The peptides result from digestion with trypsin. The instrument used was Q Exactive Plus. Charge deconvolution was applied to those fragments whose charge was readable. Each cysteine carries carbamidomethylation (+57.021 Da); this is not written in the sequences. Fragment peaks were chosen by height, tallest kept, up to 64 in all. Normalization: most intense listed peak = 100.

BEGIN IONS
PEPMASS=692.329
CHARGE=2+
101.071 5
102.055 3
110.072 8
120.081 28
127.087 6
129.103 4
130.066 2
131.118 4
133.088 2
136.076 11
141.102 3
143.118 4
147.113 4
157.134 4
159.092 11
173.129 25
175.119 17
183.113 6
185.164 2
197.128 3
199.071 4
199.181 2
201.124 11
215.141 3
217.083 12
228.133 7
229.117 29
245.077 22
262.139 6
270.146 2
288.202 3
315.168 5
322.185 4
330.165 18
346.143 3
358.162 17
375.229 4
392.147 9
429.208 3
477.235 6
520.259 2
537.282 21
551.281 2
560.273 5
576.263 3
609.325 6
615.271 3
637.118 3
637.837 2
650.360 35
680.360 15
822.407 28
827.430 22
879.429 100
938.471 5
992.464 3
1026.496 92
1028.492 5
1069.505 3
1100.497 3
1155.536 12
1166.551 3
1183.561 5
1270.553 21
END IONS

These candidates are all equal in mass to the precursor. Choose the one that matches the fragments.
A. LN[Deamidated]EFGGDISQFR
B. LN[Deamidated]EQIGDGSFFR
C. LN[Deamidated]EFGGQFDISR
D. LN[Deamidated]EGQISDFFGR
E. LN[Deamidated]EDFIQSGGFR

Answer: A, LN[Deamidated]EFGGDISQFR.

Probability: 0.99
Interpreted peaks: 879.429 is y8, 1026.496 is y9, 650.360 is y5, 229.117 is b2, 120.081 is F immonium, 822.407 is y7, 245.077 is internal N[Deamidated]E, 1270.553 is y11, 537.282 is y4, 330.165 is a3, 358.162 is b3, 175.119 is y1, 217.083 is internal N[Deamidated]E-CO, 1155.536 is y10, 201.124 is a2, 392.147 is internal N[Deamidated]EF, 101.071 is Q immonium, 322.185 is y2, 102.055 is E immonium